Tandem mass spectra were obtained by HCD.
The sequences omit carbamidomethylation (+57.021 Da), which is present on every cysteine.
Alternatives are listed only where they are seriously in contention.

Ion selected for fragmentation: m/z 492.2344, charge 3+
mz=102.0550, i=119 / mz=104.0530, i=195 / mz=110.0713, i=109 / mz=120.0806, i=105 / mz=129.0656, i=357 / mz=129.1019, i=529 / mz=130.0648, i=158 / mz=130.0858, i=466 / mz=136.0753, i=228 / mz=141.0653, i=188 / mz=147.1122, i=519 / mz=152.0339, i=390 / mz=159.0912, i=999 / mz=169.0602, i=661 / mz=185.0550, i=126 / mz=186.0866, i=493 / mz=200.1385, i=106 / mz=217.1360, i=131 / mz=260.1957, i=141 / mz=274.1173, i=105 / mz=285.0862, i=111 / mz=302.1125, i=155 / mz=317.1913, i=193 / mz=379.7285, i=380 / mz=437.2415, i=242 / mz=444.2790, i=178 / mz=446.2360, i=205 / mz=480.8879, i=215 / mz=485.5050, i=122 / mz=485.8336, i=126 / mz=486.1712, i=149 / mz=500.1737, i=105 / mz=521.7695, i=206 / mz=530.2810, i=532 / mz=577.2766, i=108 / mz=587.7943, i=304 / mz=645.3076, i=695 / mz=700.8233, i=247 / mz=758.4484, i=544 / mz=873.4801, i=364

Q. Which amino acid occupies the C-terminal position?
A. K = lysine.

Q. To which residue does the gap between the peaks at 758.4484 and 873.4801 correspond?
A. The distance between the peaks is 115.0317, which fits the residue mass of asparagine (N) with deamidation, 115.0269.

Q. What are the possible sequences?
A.
1. GQDDWN(deam)GTRPSLK 0.99

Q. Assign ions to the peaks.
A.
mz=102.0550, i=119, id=? / mz=104.0530, i=195, id=? / mz=110.0713, i=109, id=? / mz=120.0806, i=105, id=? / mz=129.0656, i=357, id=? / mz=129.1019, i=529, id=y1-H2O / mz=130.0648, i=158, id=? / mz=130.0858, i=466, id=y1-NH3 / mz=136.0753, i=228, id=? / mz=141.0653, i=188, id=? / mz=147.1122, i=519, id=y1 / mz=152.0339, i=390, id=? / mz=159.0912, i=999, id=Imm-W / mz=169.0602, i=661, id=b2-NH3 / mz=185.0550, i=126, id=? / mz=186.0866, i=493, id=b2 / mz=200.1385, i=106, id=? / mz=217.1360, i=131, id=? / mz=260.1957, i=141, id=y2 / mz=274.1173, i=105, id=internal-DW-CO / mz=285.0862, i=111, id=? / mz=302.1125, i=155, id=internal-DW / mz=317.1913, i=193, id=? / mz=379.7285, i=380, id=y7^2+ / mz=437.2415, i=242, id=y8^2+ / mz=444.2790, i=178, id=y4 / mz=446.2360, i=205, id=? / mz=480.8879, i=215, id=? / mz=485.5050, i=122, id=? / mz=485.8336, i=126, id=? / mz=486.1712, i=149, id=? / mz=500.1737, i=105, id=? / mz=521.7695, i=206, id=y9-NH3^2+ / mz=530.2810, i=532, id=y9^2+ / mz=577.2766, i=108, id=? / mz=587.7943, i=304, id=y10^2+ / mz=645.3076, i=695, id=y11^2+ / mz=700.8233, i=247, id=y12-NH3^2+ / mz=758.4484, i=544, id=y7 / mz=873.4801, i=364, id=y8

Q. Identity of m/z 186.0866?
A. The peak at m/z 186.0866 is assigned to b2, which represents the first 2 residues (GQ), charge 1+.

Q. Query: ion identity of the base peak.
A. Ion Imm-W is the peak at m/z 159.0912: the immonium ion of tryptophan.

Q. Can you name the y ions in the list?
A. y1, y2, y4, y7, y8, y9, y10 and y11.